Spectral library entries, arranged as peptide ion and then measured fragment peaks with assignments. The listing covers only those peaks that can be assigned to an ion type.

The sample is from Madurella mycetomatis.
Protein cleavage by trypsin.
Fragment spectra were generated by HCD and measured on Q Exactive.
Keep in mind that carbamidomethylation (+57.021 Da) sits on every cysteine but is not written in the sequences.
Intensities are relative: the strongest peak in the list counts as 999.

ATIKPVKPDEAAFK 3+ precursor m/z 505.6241
  145.097 224 "a2"
  147.113 565 "y1"
  173.092 203 "b2"
  268.165 125 "b3-18"
  294.182 266 "y2"
  316.114 187 "int DEA"
  325.223 461 "int KPV"
  342.130 386 "int PDE"
  389.193 197 "y7(2+)"
  413.165 382 "int PDEA"
  436.254 227 "y4"
  453.318 125 "int KPVK"
  484.206 266 "int PDEAA"
  565.296 282 "y5"
  680.327 289 "y6"
  777.377 999 "y7"
  905.476 344 "y8"
  1101.585 132 "y10"
Estimated confidence: 99%

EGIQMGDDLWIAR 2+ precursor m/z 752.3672
  143.117 89 "int GI-28"
  158.093 62 "y1-17"
  159.092 300 "Imm-W"
  169.061 99 "b2-18"
  171.113 61 "int GI"
  175.119 322 "y1"
  185.127 77 "int IA"
  187.071 207 "b2"
  242.150 82 "int IQ"
  246.156 278 "y2"
  282.145 216 "b3-18"
  288.081 68 "int GDD"
  299.170 110 "int GIQ"
  359.238 165 "y3"
  410.202 153 "b4-18"
  545.321 206 "y4"
  593.788 199 "y10-18(2+)"
  658.406 552 "y5"
  773.429 309 "y6"
  888.447 115 "y7"
  945.479 999 "y8"
  1076.519 507 "y9"
  1187.553 235 "y10-17"
  1204.593 161 "y10"
Estimated confidence: 99%